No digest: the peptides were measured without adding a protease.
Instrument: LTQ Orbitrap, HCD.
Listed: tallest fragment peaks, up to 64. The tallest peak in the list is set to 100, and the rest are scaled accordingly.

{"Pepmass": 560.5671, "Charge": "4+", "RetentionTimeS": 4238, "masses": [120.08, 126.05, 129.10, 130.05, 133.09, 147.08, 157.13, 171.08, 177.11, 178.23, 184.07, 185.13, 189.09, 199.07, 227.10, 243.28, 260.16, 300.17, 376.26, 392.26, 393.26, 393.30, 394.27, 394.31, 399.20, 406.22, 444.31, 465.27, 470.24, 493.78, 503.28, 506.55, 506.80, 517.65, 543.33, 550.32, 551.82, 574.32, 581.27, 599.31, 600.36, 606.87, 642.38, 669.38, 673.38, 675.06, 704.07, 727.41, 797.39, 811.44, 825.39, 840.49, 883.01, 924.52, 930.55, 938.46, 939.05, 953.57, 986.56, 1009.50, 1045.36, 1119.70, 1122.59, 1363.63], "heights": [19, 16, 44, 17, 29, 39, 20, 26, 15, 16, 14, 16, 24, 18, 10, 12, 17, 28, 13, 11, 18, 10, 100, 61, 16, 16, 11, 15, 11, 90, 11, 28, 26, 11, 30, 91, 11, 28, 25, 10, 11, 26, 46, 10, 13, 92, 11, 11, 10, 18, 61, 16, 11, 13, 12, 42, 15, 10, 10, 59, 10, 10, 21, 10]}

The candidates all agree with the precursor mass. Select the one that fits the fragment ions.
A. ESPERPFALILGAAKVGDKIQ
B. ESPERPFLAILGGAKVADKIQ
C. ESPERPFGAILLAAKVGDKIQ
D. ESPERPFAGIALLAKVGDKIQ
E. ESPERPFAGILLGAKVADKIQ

ESPERPFLAILGGAKVADKIQ, option B.

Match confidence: very high, 99%
Peak identities: y1 at 147.08, y2 at 260.16, y4 at 503.28, y5 at 574.32, y6 at 673.38, y9^2 at 465.27, y10 at 986.56, y10^2 at 493.78, y11^2 at 550.32, y12^2 at 606.87, y13^2 at 642.38, y19^3 at 675.06, y19^4 at 506.55, y20^3 at 704.07, y1-17 at 130.05, b2-18 at 199.07, b5-18 at 581.27, b7-18 at 825.39, b8-18 at 938.46, b9-18 at 1009.50, b10-18 at 1122.59, a2 at 189.09, int(LA-28) at 157.13, int(LA) at 185.13, int(PE) at 227.10, int(SPER) at 470.24, immonium F at 120.08, y19^4 iso1 at 506.80